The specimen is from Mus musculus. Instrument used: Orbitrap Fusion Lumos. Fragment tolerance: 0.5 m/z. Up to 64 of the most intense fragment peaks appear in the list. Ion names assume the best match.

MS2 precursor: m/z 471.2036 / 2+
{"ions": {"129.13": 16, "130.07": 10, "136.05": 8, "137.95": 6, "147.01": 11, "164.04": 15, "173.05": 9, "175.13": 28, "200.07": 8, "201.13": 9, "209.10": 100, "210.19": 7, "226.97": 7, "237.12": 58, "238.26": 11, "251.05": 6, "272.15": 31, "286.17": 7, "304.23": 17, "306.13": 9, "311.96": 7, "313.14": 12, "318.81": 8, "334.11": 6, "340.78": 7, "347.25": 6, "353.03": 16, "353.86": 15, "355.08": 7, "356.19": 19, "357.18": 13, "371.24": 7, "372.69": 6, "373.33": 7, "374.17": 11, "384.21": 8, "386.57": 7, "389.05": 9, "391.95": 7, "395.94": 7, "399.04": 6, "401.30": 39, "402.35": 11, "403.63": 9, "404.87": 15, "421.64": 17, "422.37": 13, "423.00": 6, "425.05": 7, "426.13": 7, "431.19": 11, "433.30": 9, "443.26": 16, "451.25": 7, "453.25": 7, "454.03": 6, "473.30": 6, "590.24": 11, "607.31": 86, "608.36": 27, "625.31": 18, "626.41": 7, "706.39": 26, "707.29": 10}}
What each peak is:
y1+	175.13
y2+	304.23
y3+	401.30
b2+	237.12
b3+	374.17
y2-H2O+	286.17
y5-H3PO4+	607.31
y6-H3PO4+	706.39
b3-H2O+	356.19
b4-H3PO4+	443.26
a2+	209.10
prec-H3PO4++	422.37
y3+ isotope	402.35
y5-H3PO4+ isotope	608.36
y6-H3PO4+ isotope	707.29
Best hit: HVHS(ph)PER
Chance of being right: 0.99
PTMs: phosphorylation on S4
Explained intensity: 50%
Protein match: VWFA and cache domain-containing protein 1 (Cachd1, Q6PDJ1)
Location: 1189-1195
Organism: Mus musculus